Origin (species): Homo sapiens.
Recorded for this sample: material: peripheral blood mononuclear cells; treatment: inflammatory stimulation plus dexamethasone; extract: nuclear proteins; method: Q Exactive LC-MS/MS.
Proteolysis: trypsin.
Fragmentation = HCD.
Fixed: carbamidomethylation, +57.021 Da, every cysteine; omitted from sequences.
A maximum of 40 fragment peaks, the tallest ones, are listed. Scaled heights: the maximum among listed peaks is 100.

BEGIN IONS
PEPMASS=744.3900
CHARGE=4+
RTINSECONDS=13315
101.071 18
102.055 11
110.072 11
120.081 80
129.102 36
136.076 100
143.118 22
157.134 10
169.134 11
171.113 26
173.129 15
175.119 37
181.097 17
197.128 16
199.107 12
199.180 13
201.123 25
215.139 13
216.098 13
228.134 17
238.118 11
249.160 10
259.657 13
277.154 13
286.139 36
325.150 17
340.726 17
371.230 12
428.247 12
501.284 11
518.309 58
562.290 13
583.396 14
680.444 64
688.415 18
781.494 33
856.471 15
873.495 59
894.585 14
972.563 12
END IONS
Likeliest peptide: VADIYLASQYTSYAISGPTVQGGLPVFR selected as M+1
Match probability: 0.90
Other candidates: none close
Monoisotopic mass: 2972.5284 Da
Bonds covered: 8 of 27
From protein: Phospholipase B-like 1 (PLBD1, Q6P4A8)
Protein's organism: Homo sapiens
Neutral mass: 2973.531 Da (M+1 peak)
Order not fixed by the main ion series: V1-A2, I4-Y5, L6-T19, Q21-G22, G23-L24, P25-F27
Fragment assignments: 101.071 immonium Q, 120.081 immonium F, 136.076 immonium Y, 143.118 a2, 169.134 internal PV-CO, 171.113 b2, 173.129 internal IS-CO, 175.119 y1, 181.097 internal PT-H2O, 197.128 internal PV, 199.107 internal PT, 201.123 internal IS, 216.098 internal SQ, 228.134 internal VQ, 249.160 internal IY-CO, 259.657 y4 2+, 277.154 internal IY, 286.139 b3, 501.284 y4-NH3, 518.309 y4, 562.290 b5, 688.415 y6, 856.471 y8-NH3, 873.495 y8, 972.563 y9